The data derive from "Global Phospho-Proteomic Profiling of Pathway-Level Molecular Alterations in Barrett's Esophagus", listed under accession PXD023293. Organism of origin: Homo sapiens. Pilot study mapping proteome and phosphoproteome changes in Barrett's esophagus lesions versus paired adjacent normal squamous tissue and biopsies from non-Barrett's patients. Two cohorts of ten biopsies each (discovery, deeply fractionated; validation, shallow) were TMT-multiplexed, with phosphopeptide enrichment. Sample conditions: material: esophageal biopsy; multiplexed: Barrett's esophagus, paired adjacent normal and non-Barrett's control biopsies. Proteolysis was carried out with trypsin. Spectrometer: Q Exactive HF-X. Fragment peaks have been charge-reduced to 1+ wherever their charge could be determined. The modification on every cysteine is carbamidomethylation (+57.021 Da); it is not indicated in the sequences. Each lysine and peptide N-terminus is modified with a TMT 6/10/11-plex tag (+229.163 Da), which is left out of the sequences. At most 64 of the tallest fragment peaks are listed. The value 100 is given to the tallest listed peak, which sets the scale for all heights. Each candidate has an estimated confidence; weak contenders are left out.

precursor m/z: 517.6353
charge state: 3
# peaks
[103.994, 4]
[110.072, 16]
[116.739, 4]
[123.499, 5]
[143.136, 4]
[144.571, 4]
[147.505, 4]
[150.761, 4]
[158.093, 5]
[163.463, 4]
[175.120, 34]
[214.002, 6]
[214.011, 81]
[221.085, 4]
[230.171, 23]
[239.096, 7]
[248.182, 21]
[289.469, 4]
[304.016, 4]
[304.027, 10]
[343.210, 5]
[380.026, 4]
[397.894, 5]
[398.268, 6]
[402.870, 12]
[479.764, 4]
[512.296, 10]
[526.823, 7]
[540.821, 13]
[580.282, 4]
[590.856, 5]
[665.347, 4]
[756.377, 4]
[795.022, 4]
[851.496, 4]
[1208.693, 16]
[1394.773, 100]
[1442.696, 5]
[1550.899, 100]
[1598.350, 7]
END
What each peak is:
mz,ion
175.120,y1+ +R
343.210,y3+ +PA
756.377,y7+
398.268,b3++ +AKH
540.821,b6++ +GNN
1208.693,b7+ +Q
158.093,y1-NH3+
1550.899,prec+
110.072,H immonium
230.171,tag ion
Matches: {"AKHGNNQPAR": 0.90}
Modified residues: only the fixed ones; Chemical formula: C60[13C]8H113N21[15N]2O18; Monoisotopic mass: 1549.8843 Da; Precursor mass error: -0.1 ppm; Matched intensity: 39%; Protein: Abl interactor 1 (ABI1, Q8IZP0); Location: 158-167; Neutral mass: 1549.884 Da